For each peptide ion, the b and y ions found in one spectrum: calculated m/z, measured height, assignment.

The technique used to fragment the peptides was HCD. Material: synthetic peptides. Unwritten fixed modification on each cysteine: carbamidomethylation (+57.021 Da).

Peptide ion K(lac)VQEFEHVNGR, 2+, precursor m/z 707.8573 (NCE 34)
175.119 17.2 <y1>
232.140 8.2 <y2>
291.659 3.2 <y5 2+>
300.192 31.1 <b2>
346.183 29.9 <y3>
428.250 17.0 <b3>
429.714 5.8 <y7 2+>
445.252 20.0 <y4>
557.293 6.0 <b4>
558.265 15.8 <y9 2+>
582.311 43.5 <y5>
607.799 16.4 <y10 2+>
711.353 25.9 <y6>
858.422 50.6 <y7>
970.463 10.1 <b7>
987.464 48.2 <y8>
1069.531 4.0 <b8>
1115.523 100.0 <y9>
1214.591 20.1 <y10>

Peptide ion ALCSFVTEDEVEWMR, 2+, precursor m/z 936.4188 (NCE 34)
175.119 28.5 <y1>
185.128 19.6 <b2>
306.159 6.6 <y2>
345.159 13.1 <b3>
432.191 5.0 <b4>
492.239 20.7 <y3>
621.281 15.1 <y4>
720.350 7.3 <y5>
849.392 23.5 <y6>
964.419 27.9 <y7>
1093.462 21.8 <y8>
1194.510 100.0 <y9>
1293.578 56.2 <y10>
1440.646 22.6 <y11>
1527.678 29.2 <y12>
1687.709 5.2 <y13>

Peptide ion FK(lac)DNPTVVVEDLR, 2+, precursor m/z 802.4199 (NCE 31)
175.119 37.3 <y1>
288.203 35.9 <y2>
348.192 48.3 <b2>
388.185 3.3 <b6 2+>
403.230 3.2 <y3>
463.219 100.0 <b3>
487.253 1.5 <b8 2+>
514.293 3.9 <y9 2+>
571.314 5.6 <y10 2+>
577.262 39.8 <b4>
631.341 23.7 <y5>
730.409 41.8 <y6>
775.362 5.9 <b6>
829.478 3.4 <y7>
874.430 14.5 <b7>
930.525 12.3 <y8>
1027.578 45.6 <y9>
1141.621 13.6 <y10>
1256.648 31.0 <y11>

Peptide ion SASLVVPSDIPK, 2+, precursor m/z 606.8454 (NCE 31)
147.113 51.2 <y1>
159.076 50.9 <b2>
244.166 68.1 <y2>
246.108 32.6 <b3>
328.684 4.3 <y6 2+>
357.250 9.4 <y3>
359.193 21.2 <b4>
378.219 8.8 <y7 2+>
458.261 13.5 <b5>
472.277 4.7 <y4>
527.811 2.1 <y10 2+>
559.309 6.9 <y5>
563.329 6.3 <y11 2+>
656.361 100.0 <y6>
741.414 1.1 <b8>
755.430 89.2 <y7>
854.498 53.8 <y8>
967.582 15.4 <y9>
969.525 2.2 <b10>
1054.614 19.3 <y10>
1066.578 2.5 <b11>

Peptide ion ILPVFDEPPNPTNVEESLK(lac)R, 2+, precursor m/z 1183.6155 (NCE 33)
175.119 18.7 <y1>
227.175 11.7 <b2>
324.228 7.0 <b3>
375.235 5.4 <y2>
488.319 3.6 <y3>
570.365 2.1 <b5>
575.351 12.6 <y4>
622.828 3.8 <y10 2+>
679.849 1.9 <y11 2+>
704.394 14.0 <y5>
728.376 5.7 <y12 2+>
776.902 100.0 <y13 2+>
833.436 17.2 <y6>
932.505 9.3 <y7>
1046.548 9.1 <y8>
1070.531 2.3 <y18 2+>
1147.595 3.7 <y9>
1244.648 52.9 <y10>
1358.691 6.6 <y11>
1455.744 35.0 <y12>
1552.797 89.0 <y13>
1681.839 9.1 <y14>
1796.866 8.8 <y15>
1943.935 4.6 <y16>

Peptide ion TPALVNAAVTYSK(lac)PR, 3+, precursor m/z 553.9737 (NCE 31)
175.119 30.8 <y1>
199.108 5.8 <b2>
270.145 14.9 <b3>
272.172 37.5 <y2>
280.164 4.9 <y4 2+>
361.695 11.7 <y5 2+>
383.229 16.7 <b4>
412.219 8.4 <y6 2+>
472.288 39.7 <y3>
482.297 17.4 <b5>
497.272 3.9 <y8 2+>
532.790 1.9 <y9 2+>
559.320 100.0 <y4>
596.340 28.2 <b6>
639.346 6.3 <y11 2+>
667.377 45.2 <b7>
722.383 73.5 <y5>
738.414 30.3 <b8>
823.431 77.5 <y6>
837.483 6.5 <b9>
938.531 5.0 <b10>
993.536 1.2 <y8>

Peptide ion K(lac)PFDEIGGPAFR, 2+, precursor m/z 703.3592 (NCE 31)
175.119 62.2 <y1>
298.176 32.7 <b2>
430.213 4.3 <b7 2+>
445.245 34.5 <b3>
481.241 0.6 <y9 2+>
490.277 13.9 <y4>
547.299 9.2 <y5>
554.775 0.4 <y10 2+>
560.271 14.5 <b4>
603.301 41.2 <y11 2+>
604.320 100.0 <y6>
616.303 3.7 <b11 2+>
717.404 35.7 <y7>
802.398 5.8 <b6>
846.447 26.6 <y8>
859.420 1.3 <b7>
916.441 1.8 <b8>
961.474 47.9 <y9>
1108.542 33.8 <y10>
1205.595 32.3 <y11>
1231.599 0.6 <b11>

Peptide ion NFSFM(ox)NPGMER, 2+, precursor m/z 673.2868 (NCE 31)
175.119 97.5 <y1>
262.119 60.1 <b2>
304.162 12.5 <y2>
349.151 26.2 <b3>
352.163 0.4 <y6 2+>
425.681 3.0 <y7 2+>
435.202 15.7 <y3>
492.223 12.0 <y4>
589.276 100.0 <y5>
643.254 9.5 <b5>
703.319 65.0 <y6>
850.355 47.7 <y7>
911.372 1.1 <b8>
997.423 36.7 <y8>
1042.412 1.5 <b9>
1084.455 80.9 <y9>
1231.523 1.3 <y10>

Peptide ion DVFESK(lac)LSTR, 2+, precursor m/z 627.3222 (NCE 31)
175.119 49.2 <y1>
215.103 56.0 <b2>
276.167 17.8 <y2>
362.171 22.6 <b3>
363.199 34.2 <y3>
382.219 19.8 <y6 2+>
446.227 2.3 <b7 2+>
476.283 33.9 <y4>
491.214 9.7 <b4>
520.275 6.7 <y8 2+>
569.809 0.3 <y9 2+>
676.399 19.4 <y5>
763.431 100.0 <y6>
891.446 10.1 <b7>
892.473 57.6 <y7>
1039.542 66.5 <y8>

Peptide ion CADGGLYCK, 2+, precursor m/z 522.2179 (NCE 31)
147.113 70.9 <y1>
232.075 69.8 <b2>
307.143 84.8 <y2>
347.102 29.8 <b3>
404.123 2.8 <b4>
442.203 6.7 <y8 2+>
461.145 4.6 <b5>
470.207 38.3 <y3>
574.229 3.6 <b6>
583.291 16.8 <y4>
640.312 22.0 <y5>
697.334 65.3 <y6>
737.292 7.0 <b7>
812.361 100.0 <y7>
883.398 35.9 <y8>
897.323 0.5 <b8>